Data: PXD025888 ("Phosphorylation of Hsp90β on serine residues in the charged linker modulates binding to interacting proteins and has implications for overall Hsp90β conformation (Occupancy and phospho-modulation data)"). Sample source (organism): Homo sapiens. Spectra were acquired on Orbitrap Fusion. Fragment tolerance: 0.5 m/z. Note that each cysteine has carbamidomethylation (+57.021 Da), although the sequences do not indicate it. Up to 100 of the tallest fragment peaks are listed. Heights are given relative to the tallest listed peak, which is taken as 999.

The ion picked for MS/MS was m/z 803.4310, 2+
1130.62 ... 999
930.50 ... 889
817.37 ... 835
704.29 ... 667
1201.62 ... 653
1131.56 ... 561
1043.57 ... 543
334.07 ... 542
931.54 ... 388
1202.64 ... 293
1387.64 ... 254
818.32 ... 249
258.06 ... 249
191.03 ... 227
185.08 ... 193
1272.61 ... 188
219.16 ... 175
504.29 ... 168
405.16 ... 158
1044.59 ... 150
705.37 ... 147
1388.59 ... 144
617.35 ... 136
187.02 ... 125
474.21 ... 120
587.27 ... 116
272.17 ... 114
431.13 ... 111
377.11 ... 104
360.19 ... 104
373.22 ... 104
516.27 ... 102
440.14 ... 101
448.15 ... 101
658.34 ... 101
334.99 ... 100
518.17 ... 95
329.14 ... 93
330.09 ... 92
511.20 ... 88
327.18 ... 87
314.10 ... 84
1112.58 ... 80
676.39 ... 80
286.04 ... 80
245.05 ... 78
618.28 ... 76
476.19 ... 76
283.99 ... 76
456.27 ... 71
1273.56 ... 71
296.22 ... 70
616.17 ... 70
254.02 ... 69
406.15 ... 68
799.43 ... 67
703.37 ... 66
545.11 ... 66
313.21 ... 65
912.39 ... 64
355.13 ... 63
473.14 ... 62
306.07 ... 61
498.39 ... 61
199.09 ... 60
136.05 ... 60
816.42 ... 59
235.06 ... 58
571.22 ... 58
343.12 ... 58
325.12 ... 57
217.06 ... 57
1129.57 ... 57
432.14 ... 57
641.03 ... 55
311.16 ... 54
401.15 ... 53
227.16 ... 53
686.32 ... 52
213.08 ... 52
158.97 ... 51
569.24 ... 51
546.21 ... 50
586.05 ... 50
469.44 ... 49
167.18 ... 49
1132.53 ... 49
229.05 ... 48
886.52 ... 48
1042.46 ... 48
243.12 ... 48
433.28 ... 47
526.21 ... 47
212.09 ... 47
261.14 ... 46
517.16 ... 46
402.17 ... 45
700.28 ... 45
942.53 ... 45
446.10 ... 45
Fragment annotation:
  185.08 y1 +R[Label:13C(6)15N(4)]
  272.17 y2 +S
  373.22 y3 +T
  504.29 y4 +M
  617.35 y5 +L
  704.29 y6 +S
  817.37 y7 +L
  930.50 y8 +L
  1043.57 y9 +L
  1130.62 y10 +S
  1201.62 y11 +A
  1272.61 y12 +A
  1387.64 y13 +D
  219.16 b2 +FA
  334.07 b3 +D
  405.16 b4 +A
  476.19 b5 +A
  676.39 b7 +SL
  254.02 y2-H2O
  355.13 y3-H2O
  686.32 y6-H2O
  799.43 y7-H2O
  912.39 y8-H2O
  1112.58 y10-H2O
  545.11 b6-H2O
  658.34 b7-H2O
  191.03 a2
  306.07 a3
  377.11 a4
  448.15 a5
  705.37 y6 M+1
  818.32 y7 M+1
  931.54 y8 M+1
  1044.59 y9 M+1
  1131.56 y10 M+1
  1202.64 y11 M+1
  1273.56 y12 M+1
  1388.59 y13 M+1
Plausible peptides:
  FADAASLLLSLMTSR[Label:13C(6)15N(4)] (99%)
Modifications: a heavy SILAC label on R15
Formula: C64[13C]6H118N14[15N]4O22S
Monoisotopic mass: 1604.8471 Da
Share of listed intensity explained: 70%
Protein: Nuclear pore complex protein Nup85 (NUP85, Q9BW27)
Location: 553-567
Protein's organism: Homo sapiens
Precursor neutral mass: 1604.847 Da